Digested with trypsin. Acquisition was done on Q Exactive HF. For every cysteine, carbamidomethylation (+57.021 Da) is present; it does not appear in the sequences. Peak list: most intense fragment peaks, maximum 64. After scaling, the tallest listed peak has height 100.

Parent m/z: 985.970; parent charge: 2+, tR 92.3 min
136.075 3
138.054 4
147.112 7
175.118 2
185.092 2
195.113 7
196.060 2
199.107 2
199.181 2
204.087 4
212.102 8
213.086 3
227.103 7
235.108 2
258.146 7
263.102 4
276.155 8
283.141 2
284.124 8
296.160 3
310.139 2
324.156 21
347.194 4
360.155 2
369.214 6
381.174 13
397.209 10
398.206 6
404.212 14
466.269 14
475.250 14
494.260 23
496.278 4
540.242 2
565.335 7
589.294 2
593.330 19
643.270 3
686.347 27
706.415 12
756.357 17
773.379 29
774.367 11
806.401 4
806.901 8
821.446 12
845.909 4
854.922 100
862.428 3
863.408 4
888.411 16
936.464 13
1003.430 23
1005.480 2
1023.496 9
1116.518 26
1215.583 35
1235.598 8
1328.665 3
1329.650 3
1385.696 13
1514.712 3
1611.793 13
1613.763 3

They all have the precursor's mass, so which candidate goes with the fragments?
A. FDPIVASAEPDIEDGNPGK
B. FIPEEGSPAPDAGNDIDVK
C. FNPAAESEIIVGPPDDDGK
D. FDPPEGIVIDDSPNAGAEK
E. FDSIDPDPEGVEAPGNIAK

Choice D, FDPPEGIVIDDSPNAGAEK.

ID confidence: high, 99%
Marked peaks:
ion	m/z
y17++	854.922
y12	1215.583
y8	773.379
y7	686.347
y11	1116.518
y10	1003.430
internal PPEGI	494.260
internal PPE	324.156
internal PPEGIV	593.330
b7	756.357
y9	888.411
y5	475.250
y4	404.212
internal PPEG	381.174
y14	1385.696
y16	1611.793
internal PEGI	397.209
internal PEG	284.124
internal PN	212.102
y2	276.155
internal PP	195.113
y1	147.112
y2-H2O	258.146
internal PE	227.103
y3	347.194
y17-H2O++	845.909
b2	263.102
internal PEGIV	496.278
y16++	806.401
y15	1514.712
internal DP	213.086
y13	1328.665
b6	643.270
b3	360.155
internal SP	185.092
internal PNAGAE	540.242
y6	589.294
internal PNA	283.141
a2	235.108
internal PE-CO	199.107
internal DPP	310.139